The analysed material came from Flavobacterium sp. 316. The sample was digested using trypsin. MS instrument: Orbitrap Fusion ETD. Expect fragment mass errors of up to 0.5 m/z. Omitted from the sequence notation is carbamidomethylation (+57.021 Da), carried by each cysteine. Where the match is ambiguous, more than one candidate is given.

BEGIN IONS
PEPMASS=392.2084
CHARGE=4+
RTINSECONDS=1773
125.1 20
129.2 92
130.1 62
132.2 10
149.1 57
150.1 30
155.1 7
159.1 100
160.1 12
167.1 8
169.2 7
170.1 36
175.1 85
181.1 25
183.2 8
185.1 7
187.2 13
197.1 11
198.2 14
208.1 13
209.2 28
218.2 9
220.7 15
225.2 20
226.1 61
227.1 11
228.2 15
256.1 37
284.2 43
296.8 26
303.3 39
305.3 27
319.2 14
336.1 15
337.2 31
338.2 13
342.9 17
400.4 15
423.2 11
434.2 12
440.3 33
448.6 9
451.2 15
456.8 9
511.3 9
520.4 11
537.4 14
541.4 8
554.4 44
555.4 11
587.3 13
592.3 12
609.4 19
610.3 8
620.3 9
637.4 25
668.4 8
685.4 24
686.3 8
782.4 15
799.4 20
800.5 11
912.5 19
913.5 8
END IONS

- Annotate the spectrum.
  immonium W = 159.1 | y1 = 175.1 | y3^2 = 220.7 | b2-NH3 = 226.1 | y2 = 303.3 | y6^2 = 400.4 | y3 = 440.3 | b4-NH3 = 451.2 | y7^2 = 456.8 | y4 = 554.4 | y4 iso1 = 555.4 | b5-NH3 = 637.4 | y5-NH3 = 668.4 | y5 = 685.4 | y5 iso1 = 686.3 | y6-NH3 = 782.4 | y6 = 799.4 | y6 iso1 = 800.5 | y7 = 912.5 | y7 iso1 = 913.5

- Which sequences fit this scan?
  QNKPWLNMNHKR - 99%

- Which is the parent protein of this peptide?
  Lipoprotein (NU08_3932, A0A444VUB9, Flavobacterium anhuiense), residues 404 to 415 (shared; other genes: 2).